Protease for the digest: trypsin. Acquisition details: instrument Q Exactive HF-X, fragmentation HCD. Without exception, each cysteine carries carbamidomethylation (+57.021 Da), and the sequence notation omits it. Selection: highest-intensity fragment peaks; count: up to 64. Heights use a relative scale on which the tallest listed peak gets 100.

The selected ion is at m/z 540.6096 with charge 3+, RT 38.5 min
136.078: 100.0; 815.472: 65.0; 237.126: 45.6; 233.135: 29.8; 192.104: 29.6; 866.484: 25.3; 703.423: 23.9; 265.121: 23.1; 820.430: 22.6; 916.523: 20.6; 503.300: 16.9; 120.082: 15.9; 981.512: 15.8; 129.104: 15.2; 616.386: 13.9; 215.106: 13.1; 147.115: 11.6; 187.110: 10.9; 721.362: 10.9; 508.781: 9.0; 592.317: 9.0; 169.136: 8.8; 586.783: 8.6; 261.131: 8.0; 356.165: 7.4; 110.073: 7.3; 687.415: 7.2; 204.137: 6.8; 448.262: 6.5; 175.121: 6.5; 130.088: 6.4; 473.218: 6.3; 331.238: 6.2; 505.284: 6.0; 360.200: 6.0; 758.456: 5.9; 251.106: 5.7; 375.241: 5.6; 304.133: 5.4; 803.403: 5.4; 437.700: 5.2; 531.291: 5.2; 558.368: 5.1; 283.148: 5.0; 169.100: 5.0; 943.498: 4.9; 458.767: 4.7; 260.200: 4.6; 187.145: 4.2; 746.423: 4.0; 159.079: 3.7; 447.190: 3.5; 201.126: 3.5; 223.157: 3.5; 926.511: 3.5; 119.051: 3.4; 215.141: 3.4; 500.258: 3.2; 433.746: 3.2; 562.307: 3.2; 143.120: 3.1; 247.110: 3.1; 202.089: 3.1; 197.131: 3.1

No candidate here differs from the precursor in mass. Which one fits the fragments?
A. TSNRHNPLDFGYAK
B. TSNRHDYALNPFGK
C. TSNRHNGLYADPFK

Select B (TSNRHDYALNPFGK). Match counts for b and y ions: 1 for A, 9 for B and 1 for C.

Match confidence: 99%
Ions assigned:
immonium H: 110.073
immonium F: 120.082
y1-18: 129.104
y1-17: 130.088
immonium Y: 136.078
y1: 147.115
y2-17: 187.110
y2: 204.137
b6^2: 356.165
b7^2: 437.700
y4: 448.262
b8^2: 473.218
y5: 562.307
b10^2: 586.783
y7: 746.423
Further peaks fit a co-eluting peptide: YTGAENLALK/2 at m/z 540.30, with y2 260.200, b2 265.121, y3 331.238, y5 558.368, y6 687.415, y7 758.456, y8 815.472, y9 916.523